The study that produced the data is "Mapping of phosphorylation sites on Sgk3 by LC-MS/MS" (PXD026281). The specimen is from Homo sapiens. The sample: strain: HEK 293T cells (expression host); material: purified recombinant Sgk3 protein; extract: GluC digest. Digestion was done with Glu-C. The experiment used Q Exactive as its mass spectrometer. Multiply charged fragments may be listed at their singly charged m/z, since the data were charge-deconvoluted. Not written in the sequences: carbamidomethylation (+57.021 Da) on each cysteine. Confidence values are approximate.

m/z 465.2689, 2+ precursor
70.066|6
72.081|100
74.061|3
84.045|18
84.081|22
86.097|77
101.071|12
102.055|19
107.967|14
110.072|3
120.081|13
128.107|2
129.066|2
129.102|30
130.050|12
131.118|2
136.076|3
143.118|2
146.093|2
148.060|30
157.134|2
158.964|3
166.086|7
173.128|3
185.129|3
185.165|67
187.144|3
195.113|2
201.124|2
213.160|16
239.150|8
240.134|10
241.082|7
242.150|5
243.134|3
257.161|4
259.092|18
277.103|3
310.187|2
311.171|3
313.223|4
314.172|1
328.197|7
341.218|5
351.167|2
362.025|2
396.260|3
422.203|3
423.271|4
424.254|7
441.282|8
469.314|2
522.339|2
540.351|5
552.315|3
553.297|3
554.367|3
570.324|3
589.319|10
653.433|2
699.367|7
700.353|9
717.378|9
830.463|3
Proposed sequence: VLQKAIEE (0.90); VLQKALEE (0.10)
Formula: C41H72N10O14 | Calculated mass: 928.5229 Da | Error: +0.3 ppm | Intensity explained: 75% | Backbone bonds with an ion: 7 of 7
Explained peaks (first sequence):
  72.081 imm. V
  84.045 imm. E-18
  84.081 imm. K-17
  86.097 imm. L/I
  101.071 imm. Q
  102.055 imm. E
  130.050 y1-18
  148.060 y1
  157.134 internal AI-28
  185.129 internal AI
  185.165 a2
  213.160 b2
  242.150 internal LQ
  243.134 internal IE
  257.161 internal QK
  259.092 y2-18
  277.103 y2
  313.223 a3
  314.172 internal AIE
  328.197 internal QKA
  341.218 b3
  441.282 internal LQKA
  469.314 b4
  522.339 b5-18
  540.351 b5
  589.319 y5
  653.433 b6
  699.367 y6-18
  700.353 y6-17
  717.378 y6
  830.463 y7